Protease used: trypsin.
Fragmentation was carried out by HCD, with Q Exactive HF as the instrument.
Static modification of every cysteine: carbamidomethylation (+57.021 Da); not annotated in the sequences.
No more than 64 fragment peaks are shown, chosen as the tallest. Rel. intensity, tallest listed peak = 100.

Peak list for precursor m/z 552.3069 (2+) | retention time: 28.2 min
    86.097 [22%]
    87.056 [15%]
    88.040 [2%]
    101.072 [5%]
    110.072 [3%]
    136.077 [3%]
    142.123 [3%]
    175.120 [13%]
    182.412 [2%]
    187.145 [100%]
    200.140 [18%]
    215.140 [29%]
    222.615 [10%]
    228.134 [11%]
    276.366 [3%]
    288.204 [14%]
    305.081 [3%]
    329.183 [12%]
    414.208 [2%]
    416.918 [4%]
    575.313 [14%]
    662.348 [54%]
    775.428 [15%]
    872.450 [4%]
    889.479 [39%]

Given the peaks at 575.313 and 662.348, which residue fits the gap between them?
gap=87.035; residue=serine (S); residue mass=87.032

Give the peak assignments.
| m/z | ion |
|---|---|
| 187.145 | a2 |
| 662.348 | y6 |
| 889.479 | y8 |
| 215.140 | b2 |
| 86.097 | Imm-L/I |
| 200.140 | int LN-CO |
| 775.428 | y7 |
| 87.056 | Imm-N |
| 575.313 | y5 |
| 288.204 | y2 |
| 175.120 | y1 |
| 329.183 | b3 |
| 228.134 | int LN |
| 872.450 | y8-NH3 |

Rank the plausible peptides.
TLNISGTELR
Certainty: firm
Competing matches: none

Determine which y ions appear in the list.
y1, y2, y5, y6, y7 and y8.

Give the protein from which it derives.
Sulfate adenylyltransferase (MET3, A0A8S8ZFK8), residues 354 to 363.

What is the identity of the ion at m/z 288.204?
m/z 288.204 is assigned as y2, that is, the last 2 residues (LR), charge 1+.

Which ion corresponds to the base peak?
m/z 187.145 = a2; the first 2 residues (TL), charge 1+, minus CO.